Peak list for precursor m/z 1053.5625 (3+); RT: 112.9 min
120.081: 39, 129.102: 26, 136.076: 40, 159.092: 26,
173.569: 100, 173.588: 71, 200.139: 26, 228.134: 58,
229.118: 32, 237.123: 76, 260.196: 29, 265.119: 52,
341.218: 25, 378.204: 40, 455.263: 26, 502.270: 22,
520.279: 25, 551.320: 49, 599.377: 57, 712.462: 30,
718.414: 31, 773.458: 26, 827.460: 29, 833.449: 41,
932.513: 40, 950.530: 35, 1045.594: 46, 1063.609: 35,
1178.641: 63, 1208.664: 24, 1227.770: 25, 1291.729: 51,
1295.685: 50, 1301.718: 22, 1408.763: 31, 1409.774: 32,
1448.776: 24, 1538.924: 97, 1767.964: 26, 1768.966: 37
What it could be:
1. TYLAALETLDNGKPYVISYLVDLDMVLK via the M+1 peak	0.75
2. TYLAALETLDN(deam)GKPYVISYLVDLDMVLK	0.10
Protein match: Aldehyde dehydrogenase, mitochondrial (Aldh2, P47738)
Position in protein: 119-146
Annotated peaks (best match): y1-H2O 129.102, Y immonium 136.076, a2 237.123, y2 260.196, b2 265.119, b3 378.204, b5-H2O 502.270, b5 520.279, y6 718.414, y14-NH3++ 827.460, y7 833.449, y8 932.513, y9 1045.594, y10 1208.664, y11 1295.685, y12 1408.763, y12 M+1 1409.774, y15 1767.964, y15 M+1 1768.966

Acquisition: The sample was obtained from Mus musculus. Conditions of this sample: material: lacrimal gland; strain: NOR/LtJ (NOD-derived); health: Sjögren's disease model (dry eye); time: 38 weeks of age; extract: urea lysate, S-Trap tryptic digest. Digestion of the proteins employed trypsin. Measured on Orbitrap Fusion ETD (HCD).